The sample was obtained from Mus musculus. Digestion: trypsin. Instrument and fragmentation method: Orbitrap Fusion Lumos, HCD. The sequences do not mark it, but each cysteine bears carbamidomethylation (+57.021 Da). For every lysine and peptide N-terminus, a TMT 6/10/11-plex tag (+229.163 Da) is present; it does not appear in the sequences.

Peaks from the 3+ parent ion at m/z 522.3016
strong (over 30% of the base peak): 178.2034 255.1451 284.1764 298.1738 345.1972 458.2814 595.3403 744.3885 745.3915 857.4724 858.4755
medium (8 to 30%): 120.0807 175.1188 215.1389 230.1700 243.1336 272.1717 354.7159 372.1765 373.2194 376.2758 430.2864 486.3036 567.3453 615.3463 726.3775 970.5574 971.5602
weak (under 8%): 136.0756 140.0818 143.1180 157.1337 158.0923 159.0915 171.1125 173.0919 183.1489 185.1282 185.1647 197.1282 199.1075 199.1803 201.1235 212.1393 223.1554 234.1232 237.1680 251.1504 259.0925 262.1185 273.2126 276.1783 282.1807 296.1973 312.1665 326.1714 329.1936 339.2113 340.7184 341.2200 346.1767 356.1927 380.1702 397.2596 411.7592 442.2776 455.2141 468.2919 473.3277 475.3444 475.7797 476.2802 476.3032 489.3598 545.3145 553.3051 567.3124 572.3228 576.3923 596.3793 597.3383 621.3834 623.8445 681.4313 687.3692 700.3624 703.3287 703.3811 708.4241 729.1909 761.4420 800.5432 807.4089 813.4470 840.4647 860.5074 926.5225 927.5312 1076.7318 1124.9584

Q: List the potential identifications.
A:
- DLHLLEEITPR (99%)

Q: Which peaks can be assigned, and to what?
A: b_2 458.2814; b_3 595.3403; b_3^2+ 298.1738; b_1 345.1972; y_6 744.3885; y_7 857.4724; y_2-17 255.1451; y_5 615.3463; a_3 567.3453; a_2 430.2864; y_4 486.3036; y_2 272.1717; b_4^2+ 354.7159; internal IT 215.1389; y_1 175.1188; internal LE 243.1336; cleaved tag 230.1700; y_6-18 726.3775; internal LEE 372.1765; y_3 373.2194; y_8 970.5574; b_4 708.4241; internal EE 259.0925; internal LH 251.1504; y_3-17 356.1927; y_5-18 597.3383; b_6^2+ 475.7797; y_1-17 158.0923; internal IT-18 197.1282; internal LH-28 223.1554; internal TP-28 171.1125; internal TP 199.1075; y_4-18 468.2919